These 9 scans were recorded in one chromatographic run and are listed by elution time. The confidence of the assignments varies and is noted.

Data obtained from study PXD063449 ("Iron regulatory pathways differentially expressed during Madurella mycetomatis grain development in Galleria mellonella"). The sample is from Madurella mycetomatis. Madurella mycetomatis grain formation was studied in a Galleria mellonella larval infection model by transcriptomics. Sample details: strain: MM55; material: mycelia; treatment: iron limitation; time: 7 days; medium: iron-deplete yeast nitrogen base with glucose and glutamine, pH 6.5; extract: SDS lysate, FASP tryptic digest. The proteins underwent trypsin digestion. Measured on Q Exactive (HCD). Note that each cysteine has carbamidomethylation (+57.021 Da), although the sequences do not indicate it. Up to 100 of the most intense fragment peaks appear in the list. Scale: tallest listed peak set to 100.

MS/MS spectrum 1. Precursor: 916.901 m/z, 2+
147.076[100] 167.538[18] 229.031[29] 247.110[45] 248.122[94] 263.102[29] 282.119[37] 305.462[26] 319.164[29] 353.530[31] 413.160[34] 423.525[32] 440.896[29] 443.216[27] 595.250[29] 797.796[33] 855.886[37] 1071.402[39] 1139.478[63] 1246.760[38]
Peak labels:
| m/z | ion |
|---|---|
| 147.076 | y1 +Q |
| 248.122 | y2 +T |
| 319.164 | y3 +A |
| 282.119 | b3 +GHS |
| 595.250 | b6 +PSE |
| 1139.478 | b11-18 |
Putative IDs:
1. GHSPSEAFNETVEEATQ (highly likely, 90%)
Mods: none
Calculated monoisotopic mass: 1831.7861 Da
Share of listed intensity explained: 44%
Protein match: Ketol-acid reductoisomerase, mitochondrial (MMYC01_202957, A0A175WE38)

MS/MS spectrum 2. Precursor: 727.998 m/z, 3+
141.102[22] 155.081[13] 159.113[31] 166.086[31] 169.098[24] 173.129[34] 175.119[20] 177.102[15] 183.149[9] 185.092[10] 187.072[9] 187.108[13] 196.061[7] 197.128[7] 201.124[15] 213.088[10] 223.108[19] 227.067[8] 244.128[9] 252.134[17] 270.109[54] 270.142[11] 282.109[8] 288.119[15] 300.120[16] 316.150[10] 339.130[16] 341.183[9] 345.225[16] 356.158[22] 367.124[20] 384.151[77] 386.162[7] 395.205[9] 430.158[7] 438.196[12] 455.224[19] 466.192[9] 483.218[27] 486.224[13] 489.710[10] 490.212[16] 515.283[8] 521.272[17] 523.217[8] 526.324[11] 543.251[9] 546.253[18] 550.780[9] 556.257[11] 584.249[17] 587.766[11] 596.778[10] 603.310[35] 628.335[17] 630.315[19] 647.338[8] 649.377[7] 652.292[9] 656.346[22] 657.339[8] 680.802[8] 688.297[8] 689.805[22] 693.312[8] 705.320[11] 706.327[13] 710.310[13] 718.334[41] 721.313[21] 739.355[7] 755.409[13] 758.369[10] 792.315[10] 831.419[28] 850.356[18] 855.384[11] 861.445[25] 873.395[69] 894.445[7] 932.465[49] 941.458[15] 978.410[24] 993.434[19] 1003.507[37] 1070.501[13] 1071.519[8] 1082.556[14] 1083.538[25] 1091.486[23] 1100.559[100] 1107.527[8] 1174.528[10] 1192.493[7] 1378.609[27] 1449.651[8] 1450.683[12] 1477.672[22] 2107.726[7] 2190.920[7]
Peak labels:
| m/z | ion |
|---|---|
| 166.086 | y1 +F |
| 223.108 | y2 +G |
| 705.320 | y7 |
| 187.108 | b2 +SV |
| 316.150 | b3 +E |
| 584.249 | b5 +MH |
| 721.313 | b6 +H |
| 850.356 | b7 +E |
| 978.410 | b8 +Q |
| 489.710 | b8^2 |
| 1091.486 | b9 +L |
| 546.253 | b9^2 |
| 596.778 | b10^2 +T |
| 1378.609 | b12 +EG |
| 689.805 | b12^2 |
| 1477.672 | b13 +V |
| 688.297 | y7-17 |
| 169.098 | b2-18 |
| 1174.528 | b10-18 |
| 587.766 | b10-18^2 |
| 652.292 | b11-18^2 |
| 680.802 | b12-18^2 |
| 159.113 | a2 |
| 556.257 | a5 |
| 693.312 | a6 |
| 270.109 | int. PGD |
| 288.119 | int. TEG |
| 384.151 | int. PGDN |
| 483.218 | int. PGDNV |
Putative IDs:
1. SVEMHHEQLTEGVPGDNVGF (almost certain, 99%)
Mods: none
Calculated monoisotopic mass: 2180.9797 Da
Share of listed intensity explained: 33%
Protein match: Elongation factor 1-alpha (A0A6B9ESN0)

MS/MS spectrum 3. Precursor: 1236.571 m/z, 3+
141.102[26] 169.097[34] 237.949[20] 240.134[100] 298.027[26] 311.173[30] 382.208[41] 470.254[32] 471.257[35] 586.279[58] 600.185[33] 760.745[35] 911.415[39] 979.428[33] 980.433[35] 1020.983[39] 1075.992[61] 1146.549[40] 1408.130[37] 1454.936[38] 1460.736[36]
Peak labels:
| m/z | ion |
|---|---|
| 471.257 | y6 |
| 586.279 | b11^2 |
| 911.415 | b17^2 |
| 1146.549 | b22^2 |
| 240.134 | int. AAP |
| 311.173 | int. AAPA |
| 382.208 | int. PAAAA |
Putative IDs:
1. VAIDSPDKTDEEIHAAEAEQAATNGAEEAEAAPAAAAA selected as M+2 (less likely, 25%)
2. VAIDSPDKTDEEIHAAEAEQAATN(deam)GAEEAEAAPAAAAA selected as M+1 (less likely, 25%)
3. VAIDSPDKTDEEIHAAEAEQ(deam)AATNGAEEAEAAPAAAAA selected as M+1 (less likely, 5%)

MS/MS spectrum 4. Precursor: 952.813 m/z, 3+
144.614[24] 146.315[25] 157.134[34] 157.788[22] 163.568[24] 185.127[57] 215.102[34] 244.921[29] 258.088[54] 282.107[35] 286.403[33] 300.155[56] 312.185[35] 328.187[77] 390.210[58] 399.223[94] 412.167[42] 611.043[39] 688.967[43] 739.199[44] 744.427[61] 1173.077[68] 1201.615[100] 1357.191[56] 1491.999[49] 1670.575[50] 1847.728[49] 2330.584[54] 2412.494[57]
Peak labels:
| m/z | ion |
|---|---|
| 390.210 | y4 |
| 744.427 | y8 |
| 1201.615 | y12 |
| 215.102 | b2 +VD |
| 328.187 | b3 +I |
| 399.223 | b4 +A |
| 300.155 | int. DIA |
Putative IDs:
1. VDIALPCATQN(deam)EVNKEEAQALVAGGTR selected as M+1 (less likely, 30%)
2. VDIALPCATQNEVN(deam)KEEAQALVAGGTR selected as M+1 (less likely, 20%)
3. VDIALPCATQ(deam)NEVNKEEAQALVAGGTR selected as M+1 (less likely, 5%)

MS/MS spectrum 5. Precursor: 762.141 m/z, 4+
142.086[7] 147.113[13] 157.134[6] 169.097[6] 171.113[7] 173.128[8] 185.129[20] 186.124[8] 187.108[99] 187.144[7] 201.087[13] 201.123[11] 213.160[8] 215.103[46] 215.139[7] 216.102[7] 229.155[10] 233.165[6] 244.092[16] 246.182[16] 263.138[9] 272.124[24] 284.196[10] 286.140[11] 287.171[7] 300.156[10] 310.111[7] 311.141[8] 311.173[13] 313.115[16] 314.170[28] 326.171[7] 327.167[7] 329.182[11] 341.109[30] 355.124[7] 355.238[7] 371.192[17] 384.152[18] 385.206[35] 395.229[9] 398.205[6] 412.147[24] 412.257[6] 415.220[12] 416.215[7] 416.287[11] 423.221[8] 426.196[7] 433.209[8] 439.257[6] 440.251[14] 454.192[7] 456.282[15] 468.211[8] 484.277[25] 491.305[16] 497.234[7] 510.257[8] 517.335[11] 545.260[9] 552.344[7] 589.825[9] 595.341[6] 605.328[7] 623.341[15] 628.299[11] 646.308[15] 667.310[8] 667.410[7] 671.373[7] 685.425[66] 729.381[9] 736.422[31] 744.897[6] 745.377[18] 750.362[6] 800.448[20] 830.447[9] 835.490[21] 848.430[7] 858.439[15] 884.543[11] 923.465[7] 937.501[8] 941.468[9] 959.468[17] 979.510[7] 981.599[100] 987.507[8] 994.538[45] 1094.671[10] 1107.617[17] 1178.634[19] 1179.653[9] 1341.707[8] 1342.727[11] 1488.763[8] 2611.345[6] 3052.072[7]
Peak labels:
| m/z | ion |
|---|---|
| 147.113 | y1 +K |
| 246.182 | y2 +V |
| 416.287 | y4 +GL |
| 517.335 | y5 +T |
| 685.425 | y7 +PA |
| 800.448 | y8 +D |
| 937.501 | y9 +H |
| 994.538 | y10 +G |
| 1107.617 | y11 +I |
| 1178.634 | y12 +A |
| 589.825 | y12^2 |
| 1341.707 | y13 +Y |
| 671.373 | y13^2 |
| 1488.763 | y14 +F |
| 744.897 | y14^2 |
| 987.507 | y19^2 |
| 215.103 | b2 +DV |
| 314.170 | b3 +V |
| 415.220 | b4 +T |
| 729.381 | b7 +GKE |
| 959.468 | b9 +ET |
| 229.155 | y2-17 |
| 667.410 | y7-18 |
| 941.468 | b9-18 |
| 628.299 | b12-17^2 |
| 187.108 | a2 |
| 244.092 | int. AN(deam)G |
| 286.140 | int. N(deam)GL |
| 287.171 | int. TGK |
| 327.167 | int. PATG |
| 416.215 | int. TGKE |
| 433.209 | int. N(deam)GLF |
| 440.251 | int. PATGL |
Putative IDs:
1. DVVTGKEETLEAN(deam)GLFYAIGHDPATGLVK (highly likely, 90%)
Mods: deamidation on N13
Calculated monoisotopic mass: 3044.5342 Da
Share of listed intensity explained: 41%
Protein match: thioredoxin-disulfide reductase (NADPH) (MMYC01_205012, A0A175W129)

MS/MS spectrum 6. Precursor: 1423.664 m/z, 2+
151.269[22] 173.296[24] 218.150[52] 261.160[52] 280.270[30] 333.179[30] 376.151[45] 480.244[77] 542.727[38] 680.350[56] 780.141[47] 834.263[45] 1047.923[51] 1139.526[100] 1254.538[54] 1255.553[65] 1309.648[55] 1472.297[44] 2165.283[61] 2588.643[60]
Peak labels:
| m/z | ion |
|---|---|
| 218.150 | y2 +AK |
| 333.179 | y3 +D |
| 480.244 | y4 +F |
| 680.350 | y6 +SI |
| 1139.526 | y11 |
| 1254.538 | y12 +N(deam) |
Putative IDs:
1. GILGYTEDEIVSSDLN(deam)GNSNSSIFDAK (about even, 60%)

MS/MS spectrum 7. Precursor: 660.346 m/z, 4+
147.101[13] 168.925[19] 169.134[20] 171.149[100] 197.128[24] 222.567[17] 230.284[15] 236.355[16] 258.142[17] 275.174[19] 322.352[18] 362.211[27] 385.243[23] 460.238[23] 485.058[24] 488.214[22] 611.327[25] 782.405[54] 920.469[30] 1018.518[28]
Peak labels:
| m/z | ion |
|---|---|
| 275.174 | y2 +QK |
| 782.405 | y7 |
| 460.238 | y8^2 +H |
| 1018.518 | y9 +V |
| 258.142 | y2-17 |
| 171.149 | a2 |
Putative IDs:
1. VVN(deam)DKFGIIEGLMTTVHAYTATQK selected as M+1 (about even, 55%)

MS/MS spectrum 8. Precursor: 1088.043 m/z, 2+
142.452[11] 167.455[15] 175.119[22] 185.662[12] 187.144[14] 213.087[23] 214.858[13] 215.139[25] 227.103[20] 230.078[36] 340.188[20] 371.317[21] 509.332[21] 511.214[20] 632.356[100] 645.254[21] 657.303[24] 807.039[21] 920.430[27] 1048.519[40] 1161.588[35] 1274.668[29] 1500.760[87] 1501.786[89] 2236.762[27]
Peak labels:
| m/z | ion |
|---|---|
| 175.119 | y1 +R |
| 632.356 | y6 |
| 1048.519 | y10 |
| 1161.588 | y11 +L |
| 1274.668 | y12 +I |
| 1500.760 | y14 +PE |
| 511.214 | b5-17 |
| 657.303 | b6-18 |
| 227.103 | int. PE |
| 230.078 | int. N(deam)N |
| 340.188 | int. PEI |
Putative IDs:
1. QGLN(deam)NFPEILAETDGVMVAR (about even, 50%)
2. QGLNN(deam)FPEILAETDGVMVAR (less likely, 35%)
Protein match: Pyruvate kinase (G0Z839)

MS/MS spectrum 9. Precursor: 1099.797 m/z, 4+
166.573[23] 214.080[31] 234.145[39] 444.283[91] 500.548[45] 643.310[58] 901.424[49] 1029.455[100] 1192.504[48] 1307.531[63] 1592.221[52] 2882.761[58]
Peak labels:
| m/z | ion |
|---|---|
| 234.145 | y2 +SK |
| 444.283 | y4 +PI |
| 643.310 | b5 |
| 1029.455 | b9 |
| 1192.504 | b10 +Y |
| 1307.531 | b11 +D |
Putative IDs:
1. ELREDEGAEYDQLIEINLSELEPHIN(deam)GPFTPDLATPISK selected as M+2 (about even, 45%)
2. ELREDEGAEYDQLIEIN(deam)LSELEPHINGPFTPDLATPISK selected as M+2 (less likely, 10%)